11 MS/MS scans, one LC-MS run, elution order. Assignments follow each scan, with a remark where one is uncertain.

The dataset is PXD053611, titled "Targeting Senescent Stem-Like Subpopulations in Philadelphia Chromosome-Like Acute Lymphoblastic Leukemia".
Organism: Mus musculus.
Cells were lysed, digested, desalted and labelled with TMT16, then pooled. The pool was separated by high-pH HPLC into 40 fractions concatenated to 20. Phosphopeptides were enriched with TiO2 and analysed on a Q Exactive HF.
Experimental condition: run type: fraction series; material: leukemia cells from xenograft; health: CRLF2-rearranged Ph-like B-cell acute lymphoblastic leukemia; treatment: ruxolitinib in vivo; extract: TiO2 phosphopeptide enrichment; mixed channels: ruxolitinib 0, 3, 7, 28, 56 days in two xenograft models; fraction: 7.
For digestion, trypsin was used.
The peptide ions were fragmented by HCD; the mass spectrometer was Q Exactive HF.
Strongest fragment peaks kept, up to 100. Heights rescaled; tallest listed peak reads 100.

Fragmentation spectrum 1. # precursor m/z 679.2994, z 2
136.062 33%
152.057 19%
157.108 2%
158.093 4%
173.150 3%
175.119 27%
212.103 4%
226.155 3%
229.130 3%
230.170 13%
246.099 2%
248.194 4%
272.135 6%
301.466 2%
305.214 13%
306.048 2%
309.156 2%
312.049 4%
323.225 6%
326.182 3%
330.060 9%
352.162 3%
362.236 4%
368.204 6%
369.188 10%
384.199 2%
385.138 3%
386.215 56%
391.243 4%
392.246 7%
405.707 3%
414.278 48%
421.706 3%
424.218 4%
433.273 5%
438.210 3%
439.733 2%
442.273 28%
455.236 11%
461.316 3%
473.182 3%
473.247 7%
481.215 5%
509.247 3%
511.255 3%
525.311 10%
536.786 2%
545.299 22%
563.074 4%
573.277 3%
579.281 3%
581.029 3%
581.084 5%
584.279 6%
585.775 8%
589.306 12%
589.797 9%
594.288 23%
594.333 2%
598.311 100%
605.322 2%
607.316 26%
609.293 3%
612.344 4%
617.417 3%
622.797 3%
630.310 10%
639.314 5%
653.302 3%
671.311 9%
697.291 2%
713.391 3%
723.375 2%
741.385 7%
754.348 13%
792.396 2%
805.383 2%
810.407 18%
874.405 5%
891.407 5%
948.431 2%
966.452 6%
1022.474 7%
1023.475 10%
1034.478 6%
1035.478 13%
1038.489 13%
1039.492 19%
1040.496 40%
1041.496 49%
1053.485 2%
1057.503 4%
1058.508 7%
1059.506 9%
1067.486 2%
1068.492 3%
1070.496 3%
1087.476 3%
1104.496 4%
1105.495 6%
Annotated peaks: 175.119 is y1 +R, 386.215 is y3 +PN, 442.273 is b1 +(tmtpro)-H, 589.306 is b2 +M(ox), 805.383 is b4 +SE, 157.108 is y1-H2O, 158.093 is y1-NH3, 272.135 is y2-NH3, 368.204 is y3-H2O, 369.188 is y3-NH3, 455.236 is y4-H3PO4, 584.279 is y5-H3PO4, 671.311 is y6-H3PO4, 525.311 is b2-CH4SO, 612.344 is b3-CH4SO, 741.385 is b4-CH4SO, 874.405 is b5-H3PO4, 414.278 is a1, 630.310 is p-H3PO4++, 305.214 is cleaved tag
Top hit: (tmtpro)-HM(ox)SES(ph)PNR (0.98)
Modifications: a TMTpro tag on the N-terminus, oxidation on M2 and phosphorylation on S5
Error: +1.8 ppm

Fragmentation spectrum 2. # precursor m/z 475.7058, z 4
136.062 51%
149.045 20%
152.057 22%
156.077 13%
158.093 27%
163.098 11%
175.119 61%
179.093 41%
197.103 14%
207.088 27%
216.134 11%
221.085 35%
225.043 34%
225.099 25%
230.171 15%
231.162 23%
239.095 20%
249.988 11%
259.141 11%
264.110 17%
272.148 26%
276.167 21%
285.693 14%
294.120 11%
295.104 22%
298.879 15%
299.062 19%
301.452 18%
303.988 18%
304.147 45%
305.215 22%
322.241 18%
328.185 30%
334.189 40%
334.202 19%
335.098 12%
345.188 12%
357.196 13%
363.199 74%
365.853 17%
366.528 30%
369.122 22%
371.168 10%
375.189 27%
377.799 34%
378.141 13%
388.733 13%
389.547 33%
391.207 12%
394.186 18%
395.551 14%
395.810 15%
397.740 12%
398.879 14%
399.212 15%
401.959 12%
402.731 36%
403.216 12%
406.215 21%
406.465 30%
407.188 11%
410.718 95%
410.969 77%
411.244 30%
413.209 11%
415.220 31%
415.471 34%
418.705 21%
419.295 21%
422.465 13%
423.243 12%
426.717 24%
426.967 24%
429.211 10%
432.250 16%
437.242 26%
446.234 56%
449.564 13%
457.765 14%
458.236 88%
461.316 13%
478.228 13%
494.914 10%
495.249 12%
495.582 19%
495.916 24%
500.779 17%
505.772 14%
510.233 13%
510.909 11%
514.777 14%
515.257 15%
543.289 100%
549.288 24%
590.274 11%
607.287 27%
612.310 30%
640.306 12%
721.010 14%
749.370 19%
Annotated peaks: 175.119 is y1 +R, 276.167 is y2 +T, 363.199 is y3 +S, 510.233 is y4 +M(ox), 607.287 is y5 +P, 304.147 is y5++, 461.316 is b1 +(tmtpro)-R, 231.162 is b1++, 158.093 is y1-NH3, 259.141 is y2-NH3, 345.188 is y3-H2O, 446.234 is y4-CH4SO, 543.289 is y5-CH4SO, 272.148 is y5-CH4SO++, 407.188 is y7-H3PO4++, 334.202 is b3-H3PO4++, 402.731 is b4-H3PO4++, 514.777 is b6-H3PO4++, 305.215 is cleaved tag
Top hit: (tmtpro)-RHS(ph)HSHS(ph)PM(ox)STR (0.98)
Modifications: a TMTpro tag on the N-terminus, phosphorylation on S3, phosphorylation on S7 and oxidation on M9
Error: +0.4 ppm

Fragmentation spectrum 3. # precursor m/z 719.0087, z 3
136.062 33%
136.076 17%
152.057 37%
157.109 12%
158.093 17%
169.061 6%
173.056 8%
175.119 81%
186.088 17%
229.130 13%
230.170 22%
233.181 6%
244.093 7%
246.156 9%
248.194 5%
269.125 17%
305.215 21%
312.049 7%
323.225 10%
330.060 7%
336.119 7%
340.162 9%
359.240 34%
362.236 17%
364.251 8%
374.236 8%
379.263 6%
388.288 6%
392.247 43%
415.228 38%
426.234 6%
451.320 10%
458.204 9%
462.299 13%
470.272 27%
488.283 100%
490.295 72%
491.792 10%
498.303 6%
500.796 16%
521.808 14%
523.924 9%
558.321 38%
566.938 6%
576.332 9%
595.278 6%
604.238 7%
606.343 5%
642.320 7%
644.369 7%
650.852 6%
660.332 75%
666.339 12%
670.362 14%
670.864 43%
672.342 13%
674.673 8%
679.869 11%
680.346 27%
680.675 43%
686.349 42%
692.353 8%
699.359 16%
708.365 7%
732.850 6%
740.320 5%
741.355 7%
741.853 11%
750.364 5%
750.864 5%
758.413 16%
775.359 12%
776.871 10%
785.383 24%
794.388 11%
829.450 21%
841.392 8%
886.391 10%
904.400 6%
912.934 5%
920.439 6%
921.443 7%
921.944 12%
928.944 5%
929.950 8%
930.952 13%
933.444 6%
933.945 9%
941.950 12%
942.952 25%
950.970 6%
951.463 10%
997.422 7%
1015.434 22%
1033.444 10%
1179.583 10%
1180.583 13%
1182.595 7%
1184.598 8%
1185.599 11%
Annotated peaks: 175.119 is y1 +R, 246.156 is y2 +A, 359.240 is y3 +L, 488.283 is y4 +E, 660.332 is y6 +GD, 775.359 is y7 +D, 904.400 is y8 +E, 1033.444 is y9 +E, 595.278 is y10++ +R, 750.364 is y13++ +PGR, 392.247 is b1 +(tmtpro)-S, 157.109 is y1-H2O, 158.093 is y1-NH3, 229.130 is y2-NH3, 470.272 is y4-H2O, 642.320 is y6-H2O, 886.391 is y8-H2O, 1015.434 is y9-H2O, 741.355 is y13-H2O++, 741.853 is y13-NH3++, 558.321 is b3-H3PO4, 699.359 is b10-H3PO4++, 785.383 is b12-H3PO4++, 364.251 is a1, 686.349 is p-H3PO4+++, 173.056 is internal-DG, 305.215 is cleaved tag, 750.864 is y13++ M+1
Top hit: (tmtpro)-SPS(ph)PGRREEDGDELAR (0.98)
Modifications: a TMTpro tag on the N-terminus and phosphorylation on S3
Error: +0.7 ppm

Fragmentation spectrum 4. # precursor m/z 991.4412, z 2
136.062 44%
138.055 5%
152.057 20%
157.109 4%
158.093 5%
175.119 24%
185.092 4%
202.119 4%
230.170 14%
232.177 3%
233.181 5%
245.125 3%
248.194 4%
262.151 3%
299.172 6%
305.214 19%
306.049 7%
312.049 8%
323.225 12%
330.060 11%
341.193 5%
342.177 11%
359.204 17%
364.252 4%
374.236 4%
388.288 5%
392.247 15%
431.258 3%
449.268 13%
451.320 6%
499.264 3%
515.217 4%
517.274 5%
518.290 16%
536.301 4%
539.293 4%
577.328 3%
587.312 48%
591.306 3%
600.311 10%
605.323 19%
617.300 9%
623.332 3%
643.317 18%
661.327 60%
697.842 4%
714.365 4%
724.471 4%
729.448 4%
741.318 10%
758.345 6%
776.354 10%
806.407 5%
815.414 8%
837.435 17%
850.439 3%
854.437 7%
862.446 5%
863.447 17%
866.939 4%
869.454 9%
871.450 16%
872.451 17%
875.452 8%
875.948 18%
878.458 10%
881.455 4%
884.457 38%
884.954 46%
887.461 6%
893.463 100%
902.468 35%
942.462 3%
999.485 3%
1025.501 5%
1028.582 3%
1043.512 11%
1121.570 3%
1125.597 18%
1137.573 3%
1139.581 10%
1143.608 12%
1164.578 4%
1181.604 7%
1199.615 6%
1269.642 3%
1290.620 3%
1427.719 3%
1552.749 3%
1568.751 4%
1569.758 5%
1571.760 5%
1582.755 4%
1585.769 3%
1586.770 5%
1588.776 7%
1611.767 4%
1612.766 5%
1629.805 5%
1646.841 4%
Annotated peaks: 175.119 is y1 +R, 262.151 is y2 +S, 359.204 is y3 +P, 517.274 is y5 +GT, 392.247 is b1 +(tmtpro)-S, 449.268 is b2 +G, 536.301 is b3 +S, 157.109 is y1-H2O, 158.093 is y1-NH3, 245.125 is y2-NH3, 341.193 is y3-H2O, 342.177 is y3-NH3, 499.264 is y5-H2O, 643.317 is y7-H3PO4, 758.345 is y8-H3PO4, 1181.604 is y12-H3PO4, 591.306 is y12-H3PO4++, 431.258 is b2-H2O, 518.290 is b3-H2O, 605.323 is b4-H3PO4, 1028.582 is b8-H3PO4, 1143.608 is b9-H3PO4, 364.252 is a1, 305.214 is cleaved tag
Top hit: (tmtpro)-SGSS(ph)PGLRDGS(ph)GTPSR (0.75) / (tmtpro)-SGSS(ph)PGLRDGSGT(ph)PSR (0.15)
Localization is not certain.

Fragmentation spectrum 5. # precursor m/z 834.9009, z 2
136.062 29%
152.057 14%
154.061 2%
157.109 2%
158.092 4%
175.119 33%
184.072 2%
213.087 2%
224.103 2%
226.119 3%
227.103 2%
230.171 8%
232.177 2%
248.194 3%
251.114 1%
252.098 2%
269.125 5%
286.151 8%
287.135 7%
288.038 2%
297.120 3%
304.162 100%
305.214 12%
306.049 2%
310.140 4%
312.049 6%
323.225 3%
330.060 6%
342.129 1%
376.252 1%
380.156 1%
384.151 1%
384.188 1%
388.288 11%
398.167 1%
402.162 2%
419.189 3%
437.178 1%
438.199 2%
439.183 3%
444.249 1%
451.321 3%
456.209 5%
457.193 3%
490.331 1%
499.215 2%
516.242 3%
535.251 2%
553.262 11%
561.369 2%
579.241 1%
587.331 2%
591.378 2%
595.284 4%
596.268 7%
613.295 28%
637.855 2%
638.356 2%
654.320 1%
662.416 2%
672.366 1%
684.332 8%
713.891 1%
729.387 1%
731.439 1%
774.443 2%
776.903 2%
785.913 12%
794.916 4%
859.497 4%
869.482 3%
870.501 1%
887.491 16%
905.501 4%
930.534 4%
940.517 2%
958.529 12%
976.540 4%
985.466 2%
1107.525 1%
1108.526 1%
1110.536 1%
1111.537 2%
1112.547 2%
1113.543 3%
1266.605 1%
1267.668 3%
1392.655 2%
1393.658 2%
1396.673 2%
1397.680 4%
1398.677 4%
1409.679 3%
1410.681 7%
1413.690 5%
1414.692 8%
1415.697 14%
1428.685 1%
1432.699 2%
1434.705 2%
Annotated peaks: 175.119 is y1 +R, 304.162 is y2 +E, 419.189 is y3 +D, 516.242 is y4 +P, 613.295 is y5 +P, 684.332 is y6 +A, 587.331 is y8++ +GK(tmtpro), 637.855 is y9++ +T, 985.466 is b6, 157.109 is y1-H2O, 158.092 is y1-NH3, 286.151 is y2-H2O, 287.135 is y2-NH3, 402.162 is y3-NH3, 499.215 is y4-NH3, 595.284 is y5-H2O, 596.268 is y5-NH3, 672.366 is y10-H3PO4++, 729.387 is y11-H3PO4++, 297.120 is b3-H3PO4, 398.167 is b4-H3PO4, 887.491 is b6-H3PO4, 444.249 is b6-H3PO4++, 958.529 is b7-H3PO4, 1267.668 is b10-H3PO4, 785.913 is p-H3PO4++, 213.087 is internal-PD, 310.140 is internal-PPD, 342.129 is internal-PDE, 439.183 is internal-PPDE, 490.331 is internal-GK(tmtpro), 561.369 is internal-GK(tmtpro)A, 591.378 is internal-TGK(tmtpro), 662.416 is internal-TGK(tmtpro)A, 305.214 is cleaved tag, 638.356 is y9++ M+1
Top hit: (ac)-ANS(ph)TGK(tmtpro)APPDER (0.95) / (ac)-ANST(ph)GK(tmtpro)APPDER (0.05)
Localization is not certain.
Modifications: acetylation on the N-terminus, phosphorylation on S3 and a TMTpro tag on K6
Error: +1.9 ppm

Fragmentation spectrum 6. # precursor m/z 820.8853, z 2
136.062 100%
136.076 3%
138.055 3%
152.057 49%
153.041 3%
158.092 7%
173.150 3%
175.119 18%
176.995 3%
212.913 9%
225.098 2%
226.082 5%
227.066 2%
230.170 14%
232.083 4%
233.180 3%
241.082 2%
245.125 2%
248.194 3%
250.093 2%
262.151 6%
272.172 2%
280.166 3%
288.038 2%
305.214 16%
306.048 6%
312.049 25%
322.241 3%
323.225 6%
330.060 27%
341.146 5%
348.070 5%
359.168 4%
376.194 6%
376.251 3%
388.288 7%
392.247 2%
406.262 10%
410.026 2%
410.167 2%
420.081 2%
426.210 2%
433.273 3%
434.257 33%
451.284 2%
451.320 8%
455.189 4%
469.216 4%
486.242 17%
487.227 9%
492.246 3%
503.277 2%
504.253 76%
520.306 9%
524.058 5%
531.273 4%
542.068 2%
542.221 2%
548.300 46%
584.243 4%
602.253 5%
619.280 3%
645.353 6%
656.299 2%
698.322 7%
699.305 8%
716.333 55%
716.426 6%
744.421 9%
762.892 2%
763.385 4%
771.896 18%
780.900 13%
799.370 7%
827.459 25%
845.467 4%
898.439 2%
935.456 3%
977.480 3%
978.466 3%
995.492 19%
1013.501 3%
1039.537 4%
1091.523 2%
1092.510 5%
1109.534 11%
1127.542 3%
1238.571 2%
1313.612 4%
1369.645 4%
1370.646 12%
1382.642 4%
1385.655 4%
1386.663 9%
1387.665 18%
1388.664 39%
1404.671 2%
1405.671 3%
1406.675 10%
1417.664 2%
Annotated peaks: 175.119 is y1 +R, 262.151 is y2 +S, 376.194 is y3 +N, 504.253 is y4 +Q, 619.280 is y5 +D, 716.333 is y6 +P, 434.257 is b1 +(tmtpro)-E, 548.300 is b2 +N, 645.353 is b3 +P, 744.421 is b4 +V, 158.092 is y1-NH3, 245.125 is y2-NH3, 359.168 is y3-NH3, 486.242 is y4-H2O, 487.227 is y4-NH3, 602.253 is y5-NH3, 698.322 is y6-H2O, 699.305 is y6-NH3, 799.370 is y7-H3PO4, 898.439 is y8-H3PO4, 995.492 is y9-H3PO4, 1109.534 is y10-H3PO4, 531.273 is b2-NH3, 827.459 is b5-H3PO4, 1039.537 is b7-H3PO4, 406.262 is a1, 520.306 is a2, 716.426 is a4, 771.896 is p-H3PO4++, 341.146 is internal-PDQ, 455.189 is internal-PDQN, 542.221 is internal-PDQNS, 305.214 is cleaved tag
Top hit: (tmtpro)-ENPVT(ph)PDQNSR (0.99)
Modifications: a TMTpro tag on the N-terminus and phosphorylation on T5
Error: +2.0 ppm

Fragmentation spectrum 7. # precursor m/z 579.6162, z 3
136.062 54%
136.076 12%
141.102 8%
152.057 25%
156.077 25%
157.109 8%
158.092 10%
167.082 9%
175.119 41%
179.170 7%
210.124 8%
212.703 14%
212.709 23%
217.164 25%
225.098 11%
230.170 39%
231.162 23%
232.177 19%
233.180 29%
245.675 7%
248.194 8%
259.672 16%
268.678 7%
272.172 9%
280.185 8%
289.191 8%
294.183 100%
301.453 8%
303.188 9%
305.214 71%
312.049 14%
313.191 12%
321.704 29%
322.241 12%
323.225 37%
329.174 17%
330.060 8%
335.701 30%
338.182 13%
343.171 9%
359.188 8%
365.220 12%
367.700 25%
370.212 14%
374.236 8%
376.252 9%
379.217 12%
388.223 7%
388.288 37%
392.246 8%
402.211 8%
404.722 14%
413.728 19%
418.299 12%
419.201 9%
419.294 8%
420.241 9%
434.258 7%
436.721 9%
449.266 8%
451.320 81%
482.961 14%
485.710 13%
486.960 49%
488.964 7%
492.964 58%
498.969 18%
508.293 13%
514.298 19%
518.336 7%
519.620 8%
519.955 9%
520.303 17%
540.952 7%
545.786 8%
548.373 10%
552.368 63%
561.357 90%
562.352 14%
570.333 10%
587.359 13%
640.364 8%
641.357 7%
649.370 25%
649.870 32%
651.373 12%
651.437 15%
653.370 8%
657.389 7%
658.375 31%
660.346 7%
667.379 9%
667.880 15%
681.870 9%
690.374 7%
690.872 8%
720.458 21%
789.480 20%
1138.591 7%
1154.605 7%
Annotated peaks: 451.320 is y1 +K(tmtpro), 552.368 is y2 +T, 651.437 is y3 +V, 231.162 is b1++ +(tmtpro)-R, 518.336 is b2 +G, 259.672 is b2++, 343.171 is b3++ +S(ph), 720.458 is y4-H3PO4, 587.359 is b3-H3PO4, 294.183 is b3-H3PO4++, 367.700 is b4-H3PO4++, 305.214 is cleaved tag
Top hit: (tmtpro)-RGS(ph)M(ox)SS(ph)VTK(tmtpro) (0.75) / (tmtpro)-RGS(ph)M(ox)S(ph)SVTK(tmtpro) (0.20)
Localization is not certain.

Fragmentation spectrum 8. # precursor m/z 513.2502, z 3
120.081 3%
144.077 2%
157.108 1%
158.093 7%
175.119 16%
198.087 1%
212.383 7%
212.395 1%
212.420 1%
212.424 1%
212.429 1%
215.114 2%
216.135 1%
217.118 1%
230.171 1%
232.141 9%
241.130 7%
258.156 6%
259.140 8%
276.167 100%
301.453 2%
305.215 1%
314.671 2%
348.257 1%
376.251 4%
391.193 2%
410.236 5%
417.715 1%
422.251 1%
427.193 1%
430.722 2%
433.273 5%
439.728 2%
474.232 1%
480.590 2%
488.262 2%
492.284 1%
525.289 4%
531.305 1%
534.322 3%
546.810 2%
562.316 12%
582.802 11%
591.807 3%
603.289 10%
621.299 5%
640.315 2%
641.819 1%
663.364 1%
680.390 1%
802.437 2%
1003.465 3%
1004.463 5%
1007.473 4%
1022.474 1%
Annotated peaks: 175.119 is y1 +R, 276.167 is y2 +T, 391.193 is y3 +D, 376.251 is b1 +(tmtpro)-A, 433.273 is b2 +G, 562.316 is b3 +E, 663.364 is b4 +T, 410.236 is b5++ +R, 157.108 is y1-H2O, 158.093 is y1-NH3, 258.156 is y2-H2O, 259.140 is y2-NH3, 474.232 is y4-H3PO4, 621.299 is y5-H3PO4, 439.728 is y7-H3PO4++, 802.437 is b5-NH3, 525.289 is b7-H3PO4++, 582.802 is b8-H3PO4++, 348.257 is a1, 534.322 is a3, 480.590 is p-H3PO4+++, 120.081 is imm(F), 305.215 is cleaved tag
Top hit: (tmtpro)-AGETRFT(ph)DTR (0.99)
Modifications: a TMTpro tag on the N-terminus and phosphorylation on T7
Error: +1.9 ppm

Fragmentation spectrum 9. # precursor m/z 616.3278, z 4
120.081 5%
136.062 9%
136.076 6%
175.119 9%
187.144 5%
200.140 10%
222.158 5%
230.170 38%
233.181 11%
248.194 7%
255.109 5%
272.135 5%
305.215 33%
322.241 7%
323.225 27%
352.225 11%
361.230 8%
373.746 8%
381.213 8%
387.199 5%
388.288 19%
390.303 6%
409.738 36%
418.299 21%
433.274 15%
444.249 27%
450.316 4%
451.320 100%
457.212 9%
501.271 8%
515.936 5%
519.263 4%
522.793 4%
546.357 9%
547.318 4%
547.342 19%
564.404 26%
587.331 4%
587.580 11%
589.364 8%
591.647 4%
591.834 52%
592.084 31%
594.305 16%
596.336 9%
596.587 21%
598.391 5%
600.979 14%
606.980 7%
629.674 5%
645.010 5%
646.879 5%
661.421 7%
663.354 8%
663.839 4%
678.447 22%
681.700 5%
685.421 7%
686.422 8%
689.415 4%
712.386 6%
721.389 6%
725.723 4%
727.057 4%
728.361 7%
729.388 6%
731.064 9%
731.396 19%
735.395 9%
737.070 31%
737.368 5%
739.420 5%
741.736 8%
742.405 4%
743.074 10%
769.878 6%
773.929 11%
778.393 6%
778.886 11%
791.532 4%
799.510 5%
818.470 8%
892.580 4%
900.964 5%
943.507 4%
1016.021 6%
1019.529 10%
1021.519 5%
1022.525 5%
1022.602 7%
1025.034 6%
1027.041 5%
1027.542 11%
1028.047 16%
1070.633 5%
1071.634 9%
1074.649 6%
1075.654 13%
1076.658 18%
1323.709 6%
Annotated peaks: 451.320 is y1 +K(tmtpro), 564.404 is y2 +L, 678.447 is y3 +N, 791.532 is y4 +I, 892.580 is y5 +T, 589.364 is y7++ +RE, 646.879 is y8++ +D, 739.420 is y10++ +NA, 418.299 is b1 +(tmtpro)-L, 547.342 is b2 +E, 352.225 is b3++ +R, 818.470 is b4 +D, 409.738 is b4++, 661.421 is y3-NH3, 773.929 is y11-H3PO4++, 686.422 is b3-NH3, 444.249 is b5-H3PO4++, 501.271 is b6-H3PO4++, 594.305 is b8-H3PO4++, 900.964 is b13-H3PO4++, 390.303 is a1, 591.834 is p-H3PO4++++, 387.199 is internal-RET, 457.212 is internal-NADR, 305.215 is cleaved tag, 592.084 is p-H3PO4++++ M+1
Top hit: (tmtpro)-LERDS(ph)NADRETINLK(tmtpro) (0.99)
Modifications: a TMTpro tag on the N-terminus, phosphorylation on S5 and a TMTpro tag on K15
Error: -0.1 ppm

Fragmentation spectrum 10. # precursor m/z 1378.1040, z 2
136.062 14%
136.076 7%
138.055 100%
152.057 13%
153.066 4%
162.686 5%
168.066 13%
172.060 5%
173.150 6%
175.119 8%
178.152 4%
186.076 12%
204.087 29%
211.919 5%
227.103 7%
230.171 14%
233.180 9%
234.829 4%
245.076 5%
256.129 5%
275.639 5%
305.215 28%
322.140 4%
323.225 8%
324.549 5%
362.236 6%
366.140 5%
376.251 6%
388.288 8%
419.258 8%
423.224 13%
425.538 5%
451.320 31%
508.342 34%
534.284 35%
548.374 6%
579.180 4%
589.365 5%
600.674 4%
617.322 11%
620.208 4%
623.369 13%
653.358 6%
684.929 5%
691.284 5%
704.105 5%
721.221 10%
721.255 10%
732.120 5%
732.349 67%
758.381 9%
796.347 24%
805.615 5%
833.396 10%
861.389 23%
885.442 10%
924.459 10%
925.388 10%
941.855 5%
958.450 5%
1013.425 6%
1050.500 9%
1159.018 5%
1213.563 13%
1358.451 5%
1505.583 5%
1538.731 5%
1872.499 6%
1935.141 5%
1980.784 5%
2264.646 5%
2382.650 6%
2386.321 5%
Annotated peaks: 451.320 is y1 +K(tmtpro), 508.342 is y2 +G, 623.369 is y3 +D, 924.459 is y6 +GED, 419.258 is b1 +(tmtpro)-N, 534.284 is b2 +D, 796.347 is b4 +M(ox)D, 925.388 is b5 +E, 1050.500 is y8-H3PO4, 1213.563 is y9-H3PO4, 1538.731 is y12-H3PO4, 617.322 is b3-CH4SO, 732.349 is b4-CH4SO, 861.389 is b5-CH4SO, 958.450 is b6-CH4SO, 423.224 is internal-PPLD, 136.076 is imm(Y), 305.215 is cleaved tag
Top hit: (tmtpro)-NDM(ox)DEPPPLDYGS(ph)GEDDGK(tmtpro) (0.99)
Modifications: a TMTpro tag on the N-terminus, oxidation on M3, phosphorylation on S13 and a TMTpro tag on K19
Error: +2.5 ppm

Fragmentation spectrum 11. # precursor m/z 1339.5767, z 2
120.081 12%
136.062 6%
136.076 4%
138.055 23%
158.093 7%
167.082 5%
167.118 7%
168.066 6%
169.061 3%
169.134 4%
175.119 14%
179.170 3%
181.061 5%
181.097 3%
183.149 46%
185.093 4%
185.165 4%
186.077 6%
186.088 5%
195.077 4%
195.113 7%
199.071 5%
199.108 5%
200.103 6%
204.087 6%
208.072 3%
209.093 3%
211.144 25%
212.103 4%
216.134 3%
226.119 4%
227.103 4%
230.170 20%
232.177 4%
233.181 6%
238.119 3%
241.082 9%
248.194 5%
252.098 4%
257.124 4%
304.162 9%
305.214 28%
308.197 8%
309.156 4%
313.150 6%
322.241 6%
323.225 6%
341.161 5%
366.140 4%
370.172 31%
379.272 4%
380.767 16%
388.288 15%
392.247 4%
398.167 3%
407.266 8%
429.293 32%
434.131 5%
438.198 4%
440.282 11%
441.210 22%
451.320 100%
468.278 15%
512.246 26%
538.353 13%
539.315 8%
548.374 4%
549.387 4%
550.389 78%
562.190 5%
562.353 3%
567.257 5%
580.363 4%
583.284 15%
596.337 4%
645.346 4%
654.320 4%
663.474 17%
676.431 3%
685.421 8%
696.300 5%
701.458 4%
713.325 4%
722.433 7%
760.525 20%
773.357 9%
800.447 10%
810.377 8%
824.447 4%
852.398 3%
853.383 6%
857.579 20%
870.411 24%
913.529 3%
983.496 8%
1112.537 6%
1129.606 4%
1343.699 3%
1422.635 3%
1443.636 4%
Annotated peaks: 175.119 is y1 +R, 304.162 is y2 +E, 773.357 is y6, 870.411 is y7 +P, 983.496 is y8 +L, 1112.537 is y9 +E, 1443.636 is y12 +SED, 468.278 is b1 +(tmtpro)-Y, 539.315 is b2 +A, 596.337 is b3 +G, 824.447 is b5 +LD, 158.093 is y1-NH3, 852.398 is y7-H2O, 853.383 is y7-NH3, 713.325 is y12-H2O++, 440.282 is a1, 136.076 is imm(Y), 305.214 is cleaved tag
Top hit: (tmtpro)-YAGLDDT(ph)DSEDELPPGWEER (0.85) / (tmtpro)-YAGLDDTDS(ph)EDELPPGWEER (0.05)
Localization is not certain.
Modifications: a TMTpro tag on the N-terminus and phosphorylation on T7
Error: -0.2 ppm